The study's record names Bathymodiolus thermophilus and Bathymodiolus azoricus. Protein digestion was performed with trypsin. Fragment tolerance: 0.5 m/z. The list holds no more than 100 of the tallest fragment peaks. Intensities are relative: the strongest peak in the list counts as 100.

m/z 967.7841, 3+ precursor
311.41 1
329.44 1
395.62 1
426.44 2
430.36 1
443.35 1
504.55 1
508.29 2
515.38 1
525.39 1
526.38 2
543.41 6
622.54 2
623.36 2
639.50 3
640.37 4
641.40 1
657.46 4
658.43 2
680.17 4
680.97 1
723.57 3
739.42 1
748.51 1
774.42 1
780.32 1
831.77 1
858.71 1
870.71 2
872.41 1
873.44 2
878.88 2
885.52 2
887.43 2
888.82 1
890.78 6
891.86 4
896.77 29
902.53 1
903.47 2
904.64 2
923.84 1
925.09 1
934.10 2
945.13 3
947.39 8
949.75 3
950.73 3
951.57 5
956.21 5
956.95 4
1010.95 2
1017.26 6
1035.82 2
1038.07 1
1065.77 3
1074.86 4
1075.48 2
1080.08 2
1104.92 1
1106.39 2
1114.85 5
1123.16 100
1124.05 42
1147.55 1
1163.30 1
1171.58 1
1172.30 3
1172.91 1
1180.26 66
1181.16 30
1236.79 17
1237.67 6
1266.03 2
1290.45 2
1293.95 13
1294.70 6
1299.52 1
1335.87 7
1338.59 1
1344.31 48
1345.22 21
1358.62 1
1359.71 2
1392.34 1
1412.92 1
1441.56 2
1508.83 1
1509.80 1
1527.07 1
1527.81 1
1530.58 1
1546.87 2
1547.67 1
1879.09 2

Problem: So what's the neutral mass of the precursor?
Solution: 2900.330 Da, i.e. (m/z − 1.00728) × 3.

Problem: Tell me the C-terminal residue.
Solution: R, arginine.

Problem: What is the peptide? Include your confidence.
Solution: TITNLNPDIEEDTSPNSNSNSNSGKPR 0.99

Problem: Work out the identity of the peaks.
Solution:
y13++: 680.17
y14++: 723.57
y19++: 1017.26
y20++: 1074.86
y21++: 1123.16
y22++: 1180.26
y23++: 1236.79
y24++: 1293.95
y25++: 1344.31
y25+++: 896.77
b5: 543.41
b6: 657.46
y18-H2O++: 951.57
b6-H2O: 639.50

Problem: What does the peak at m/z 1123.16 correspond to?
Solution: mz=1123.16; ion=y21++; description=the last 21 residues (PDIEEDTSPNSNSNSNSGKPR), charge 2+

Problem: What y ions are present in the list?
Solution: y13, y14, y19, y20, y21, y22, y23, y24 and y25.